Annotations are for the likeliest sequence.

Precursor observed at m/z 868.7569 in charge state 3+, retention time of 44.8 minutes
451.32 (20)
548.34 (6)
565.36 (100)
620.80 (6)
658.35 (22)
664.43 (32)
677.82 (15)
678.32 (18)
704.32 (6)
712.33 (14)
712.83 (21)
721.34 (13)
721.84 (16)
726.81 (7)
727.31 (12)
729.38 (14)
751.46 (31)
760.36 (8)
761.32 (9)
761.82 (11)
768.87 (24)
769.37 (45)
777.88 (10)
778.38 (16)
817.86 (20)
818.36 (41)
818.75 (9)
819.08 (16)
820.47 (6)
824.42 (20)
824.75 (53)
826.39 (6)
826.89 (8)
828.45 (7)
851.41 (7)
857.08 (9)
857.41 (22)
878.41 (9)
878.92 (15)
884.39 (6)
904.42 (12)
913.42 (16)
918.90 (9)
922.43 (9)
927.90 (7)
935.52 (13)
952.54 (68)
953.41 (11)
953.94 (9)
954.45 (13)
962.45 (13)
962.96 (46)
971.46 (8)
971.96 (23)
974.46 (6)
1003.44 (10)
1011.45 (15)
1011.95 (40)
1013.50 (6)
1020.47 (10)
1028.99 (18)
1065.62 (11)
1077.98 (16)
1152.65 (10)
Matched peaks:
451.32: y1
548.34: y2-NH3
565.36: y2
620.80: b9-H3PO4 2+
658.35: b3
664.43: y3
677.82: b10-H3PO4 2+
678.32: b10-H3PO4 2+ isotope
721.34: b11-H3PO4 2+
721.84: b11-H3PO4 2+ isotope
726.81: b10 2+
727.31: b10 2+ isotope
729.38: b4
751.46: y4
761.32: b11-H2O 2+
761.82: b11-H2O 2+ isotope
777.88: b12-H3PO4 2+
778.38: b12-H3PO4 2+ isotope
817.86: b12-H2O 2+
828.45: b5
878.41: b14-H3PO4 2+
878.92: b14-H3PO4 2+ isotope
918.90: b14-NH3 2+
935.52: y6-NH3
952.54: y6
971.46: b16-H3PO4 2+
1011.45: b16-H2O 2+
1011.95: b16-NH3 2+
1065.62: y7
1152.65: y8
Peptide: [TMTpro]-THDAVS[Phospho]DNNNSINSSVNK[TMTpro] (confident, 99%)
Elemental formula: C91[13C]14H173N28[15N]4O42P
Mass error: +0.6 ppm
Matched intensity: 52%
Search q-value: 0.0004
From protein: phosphatidate phosphatase (PF3D7_0303200, O77317)
Position in protein: 259-276
Taxon: Plasmodium falciparum
Neutral mass: 2603.249 Da
Order taken from the database: T1-D3, S6-N10, N13-S14

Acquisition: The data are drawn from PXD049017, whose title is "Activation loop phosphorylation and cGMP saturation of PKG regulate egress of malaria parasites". Biological source: Plasmodium falciparum 3D7. Proteolytic enzyme: trypsin. Acquired on Orbitrap Eclipse with CID.